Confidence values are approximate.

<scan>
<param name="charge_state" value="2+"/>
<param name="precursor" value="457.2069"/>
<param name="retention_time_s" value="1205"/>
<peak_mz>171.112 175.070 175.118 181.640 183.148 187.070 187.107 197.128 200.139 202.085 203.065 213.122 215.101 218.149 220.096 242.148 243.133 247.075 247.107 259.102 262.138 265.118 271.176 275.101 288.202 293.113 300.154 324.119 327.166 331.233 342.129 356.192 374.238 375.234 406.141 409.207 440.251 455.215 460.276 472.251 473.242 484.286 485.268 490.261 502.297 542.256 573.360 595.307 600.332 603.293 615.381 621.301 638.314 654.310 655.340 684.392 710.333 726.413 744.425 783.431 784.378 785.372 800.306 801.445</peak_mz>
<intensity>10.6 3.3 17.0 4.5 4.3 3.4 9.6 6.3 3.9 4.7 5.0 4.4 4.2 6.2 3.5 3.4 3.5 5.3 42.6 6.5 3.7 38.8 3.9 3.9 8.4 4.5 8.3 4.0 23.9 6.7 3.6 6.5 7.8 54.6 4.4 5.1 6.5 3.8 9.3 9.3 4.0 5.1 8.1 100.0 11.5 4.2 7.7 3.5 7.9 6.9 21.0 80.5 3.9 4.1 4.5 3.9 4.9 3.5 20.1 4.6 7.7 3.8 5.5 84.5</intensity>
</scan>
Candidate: EYMDSIR (prob. 99%)
Modifications: none; Calculated monoisotopic mass: 912.4011 Da; Share of listed intensity explained: 45%; Cleavages seen: 5 of 6; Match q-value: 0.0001; Organism: Saccharomyces cerevisiae; Precursor neutral mass: 912.399 Da
Peak labels: y1 (175.118) | y2 (288.202) | y3 (375.234) | y4 (490.261) | y5 (621.301) | b2 (293.113) | y2-NH3 (271.176) | y4-H2O (472.251) | y4-NH3 (473.242) | y5-H2O (603.293) | b2-H2O (275.101) | b3-H2O (406.141) | a2 (265.118) | internal-DS-CO (175.070) | internal-DS (203.065) | internal-MD (247.075)
Further peaks fit a co-eluting peptide: LGEIQNIK (2+, m/z 457.77): b2 (171.112) | b3 (300.154) | y3 (374.238) | y4 (502.297) | y5 (615.381) | b6 (655.340) | y6 (744.425) | y7 (801.445)

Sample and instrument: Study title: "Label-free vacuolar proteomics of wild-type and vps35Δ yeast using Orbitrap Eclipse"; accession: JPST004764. The sample was prepared from Saccharomyces cerevisiae. The sample: strain: BY4741; material: isolated vacuoles; genotype: vps35 deletion; time: stationary phase. For digestion, trypsin was used. The measurements used Orbitrap Eclipse as the mass spectrometer and HCD for fragmentation.